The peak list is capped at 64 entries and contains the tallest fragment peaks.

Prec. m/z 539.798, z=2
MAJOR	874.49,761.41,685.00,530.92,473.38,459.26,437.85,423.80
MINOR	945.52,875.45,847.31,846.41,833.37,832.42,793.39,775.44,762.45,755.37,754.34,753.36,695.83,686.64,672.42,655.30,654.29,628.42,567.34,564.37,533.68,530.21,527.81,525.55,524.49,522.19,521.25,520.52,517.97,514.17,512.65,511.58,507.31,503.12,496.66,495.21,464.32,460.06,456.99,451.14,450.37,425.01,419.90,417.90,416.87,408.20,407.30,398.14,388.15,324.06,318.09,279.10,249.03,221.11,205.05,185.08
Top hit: VGIHTGPVLAD 0.99
Mods: none
Chemical formula: C48H79N13O15
Explained intensity: 44%
Backbone bonds with an ion: 5 of 10
Neutral mass: 1077.581 Da
Termini: one end was not made by the enzyme
Fragment matches: y2 (205.05), y3 (318.09), b4 (407.30), b9 2+ (437.85), b10 2+ (473.38), y5 (514.17), prec-H2O 2+ (530.92), y7-H2O (654.29), y7 (672.42), b8 (761.41), b8 isotope (762.45), b9 (874.49), b9 isotope (875.45), b10 (945.52)

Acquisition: Experimental condition: run type: standard; material: synthetic tryptic peptide pool. Spectra from Orbitrap Fusion ETD, fragmentation method CID. Fragment m/z values are accurate only to about 0.5. The peptides are synthetic standards.